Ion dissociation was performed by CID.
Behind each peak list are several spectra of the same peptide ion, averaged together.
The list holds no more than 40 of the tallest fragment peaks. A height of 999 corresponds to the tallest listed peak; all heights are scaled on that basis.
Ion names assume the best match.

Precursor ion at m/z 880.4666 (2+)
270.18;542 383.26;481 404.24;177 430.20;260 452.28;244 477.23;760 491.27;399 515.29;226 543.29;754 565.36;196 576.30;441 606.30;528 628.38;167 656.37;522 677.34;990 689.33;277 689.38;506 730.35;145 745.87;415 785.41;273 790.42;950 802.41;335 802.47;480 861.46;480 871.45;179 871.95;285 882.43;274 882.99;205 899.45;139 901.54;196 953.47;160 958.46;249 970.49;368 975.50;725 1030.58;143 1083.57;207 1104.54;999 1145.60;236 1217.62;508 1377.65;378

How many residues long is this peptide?
Its length is 17 residues.

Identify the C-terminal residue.
The residue is lysine (K).

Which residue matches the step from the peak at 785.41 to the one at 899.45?
The gap is 114.04, which matches asparagine (N), residue mass 114.04.

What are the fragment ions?
b3	270.18
b4	383.26
y4	404.24
y5	491.27
a5	515.29
b5	543.29
y6	606.30
a6	628.38
b6	656.37
y7	677.34
y13++	689.33
y14++	745.87
b7	785.41
y8	790.42
y15++	802.41
y9	861.46
parent-H2O++	871.45
parent-NH3++	871.95
b8-NH3	882.43
b8	899.45
b9-NH3	953.47
b9	970.49
y10	975.50
b10	1083.57
y11	1104.54
y12	1217.62
y13	1377.65

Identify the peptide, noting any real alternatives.
* GVILC[Carbamidomethyl]IENALADSGVTK (high, 99%)

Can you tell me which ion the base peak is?
The peak at m/z 1104.54 is the ion y11, which here means the last 11 residues (ENALADSGVTK), charge 1+.